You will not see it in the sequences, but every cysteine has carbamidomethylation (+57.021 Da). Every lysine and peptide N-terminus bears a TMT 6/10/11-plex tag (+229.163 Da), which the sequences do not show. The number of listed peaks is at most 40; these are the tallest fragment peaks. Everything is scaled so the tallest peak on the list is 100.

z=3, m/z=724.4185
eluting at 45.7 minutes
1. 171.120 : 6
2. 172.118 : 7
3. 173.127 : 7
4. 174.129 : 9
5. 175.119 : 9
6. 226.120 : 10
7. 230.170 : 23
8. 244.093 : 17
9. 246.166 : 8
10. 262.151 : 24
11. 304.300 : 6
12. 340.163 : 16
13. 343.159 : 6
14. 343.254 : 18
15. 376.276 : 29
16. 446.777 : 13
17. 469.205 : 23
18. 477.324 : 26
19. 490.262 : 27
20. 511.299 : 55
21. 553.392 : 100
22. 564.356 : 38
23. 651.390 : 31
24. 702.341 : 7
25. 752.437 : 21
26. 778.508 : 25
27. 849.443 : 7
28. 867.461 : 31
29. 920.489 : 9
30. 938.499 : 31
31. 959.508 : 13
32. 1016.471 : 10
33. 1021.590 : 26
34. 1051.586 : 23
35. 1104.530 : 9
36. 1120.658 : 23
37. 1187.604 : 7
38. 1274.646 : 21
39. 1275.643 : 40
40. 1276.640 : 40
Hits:
#1 LPLPQNEVIADTSSTK (0.99)
Elemental formula: C90[13C]8H165N21[15N]2O31 | Error: +3.9 ppm | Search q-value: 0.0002 | From protein: Echinoderm microtubule-associated protein-like 4 (Eml4, A0A0G2K2Z0) | Order not shown by the fragments: P2-L3, P4-Q5, N6-E7
Assigned peaks:
  553.392 b3
  564.356 y3
  651.390 y4
  867.461 y6
  938.499 y7
  376.276 y1
  1021.590 b7
  477.324 y2
  778.508 b5
  1051.586 y8
  469.205 internal-PQNE
  230.170 whole tag
  1120.658 b8
  752.437 y5
  343.254 b1
  244.093 internal-NE
  340.163 internal-PQN
  226.120 internal-PQ
  920.489 y7-H2O
  343.159 internal-NEV

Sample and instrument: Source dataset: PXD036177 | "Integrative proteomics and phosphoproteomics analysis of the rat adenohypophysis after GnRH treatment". Source organism: Rattus norvegicus. Conditions of this sample: material: adenohypophysis; multiplexed conditions: negative control and GnRH (gonadorelin) treated. Proteins were cut into peptides with trypsin. Data were collected with HCD fragmentation on Q Exactive HF.